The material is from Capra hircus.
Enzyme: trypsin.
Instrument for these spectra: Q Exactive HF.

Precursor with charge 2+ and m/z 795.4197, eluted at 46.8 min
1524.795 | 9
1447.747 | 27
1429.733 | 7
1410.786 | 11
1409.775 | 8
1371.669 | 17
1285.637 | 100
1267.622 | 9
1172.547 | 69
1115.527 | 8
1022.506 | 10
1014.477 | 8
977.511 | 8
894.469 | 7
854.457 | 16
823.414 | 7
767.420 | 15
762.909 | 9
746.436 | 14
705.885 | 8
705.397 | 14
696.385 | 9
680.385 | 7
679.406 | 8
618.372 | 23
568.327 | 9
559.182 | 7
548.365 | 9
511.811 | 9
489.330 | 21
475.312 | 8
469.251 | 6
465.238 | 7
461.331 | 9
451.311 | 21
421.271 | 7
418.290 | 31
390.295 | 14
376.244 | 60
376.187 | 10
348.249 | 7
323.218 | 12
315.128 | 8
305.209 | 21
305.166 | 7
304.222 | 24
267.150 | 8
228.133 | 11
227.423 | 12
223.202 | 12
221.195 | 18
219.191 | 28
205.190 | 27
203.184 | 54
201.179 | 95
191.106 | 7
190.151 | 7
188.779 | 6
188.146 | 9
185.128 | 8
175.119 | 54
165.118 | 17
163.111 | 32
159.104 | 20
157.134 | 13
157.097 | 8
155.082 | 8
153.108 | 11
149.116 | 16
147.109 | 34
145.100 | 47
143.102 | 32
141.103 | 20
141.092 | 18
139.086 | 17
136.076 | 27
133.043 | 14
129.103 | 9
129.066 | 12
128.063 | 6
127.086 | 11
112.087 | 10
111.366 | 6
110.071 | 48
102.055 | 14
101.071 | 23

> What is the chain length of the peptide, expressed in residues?
The peptide has 11 residues.

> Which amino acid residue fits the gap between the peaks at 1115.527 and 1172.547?
The two peaks differ by 57.020; this matches glycine (G), residue mass 57.021.

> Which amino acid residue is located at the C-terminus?
R = arginine.

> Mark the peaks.
175.12 is y1 +R, 469.25 is y3 +FF, 568.33 is y4 +V, 696.39 is y5 +Q, 767.42 is y6 +A, 854.46 is y7 +S, 1014.48 is y8 +C[Carbamidomethyl], 1115.53 is y9 +T, 1172.55 is y10 +G, 418.29 is b1 +[iTRAQ8plex]-L, 475.31 is b2 +G, 823.41 is b5 +TC[Carbamidomethyl]S, 894.47 is b6 +A, 1022.51 is b7 +Q, 305.17 is y2-NH3, 390.30 is a1, 548.37 is a3, 101.07 is imm Q, 112.09 is imm R-NH3, 133.04 is imm C(cam), 305.21 is tag ion

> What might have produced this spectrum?
[iTRAQ8plex]-LGTC[Carbamidomethyl]SAQVFFR [0.99]
Probable second peptide in the scan: [iTRAQ8plex]-ALEQLDGFELAGRPMK[iTRAQ8plex] (3+, m/z 795.11): 489.33 is b2, 618.37 is b3, 679.41 is y3, 746.44 is b4, 1409.78 is y10